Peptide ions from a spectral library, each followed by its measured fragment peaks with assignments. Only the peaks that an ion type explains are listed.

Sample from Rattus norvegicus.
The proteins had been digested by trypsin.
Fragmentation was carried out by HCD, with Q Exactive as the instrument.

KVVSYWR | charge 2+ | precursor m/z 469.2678
> 710.361 = 100% = y5+
> 809.429 = 53% = y6+
> 175.119 = 35% = y1+
> 611.293 = 33% = y4+
> 158.093 = 9% = y1-NH3+
> 210.160 = 9% = b2-H2O+
> 344.171 = 9% = y2-NH3+
> 211.144 = 8% = b2-NH3+
> 159.092 = 7% = immonium W
> 228.171 = 5% = b2+
> 361.198 = 5% = y2+
> 507.238 = 4% = y3-NH3+
> 524.264 = 4% = y3+
> 692.346 = 4% = y5-H2O+
> 414.271 = 3% = b4+
> 309.227 = 3% = b3-H2O+
> 327.242 = 2% = b3+
> 200.175 = 2% = a2+
How sure: very strong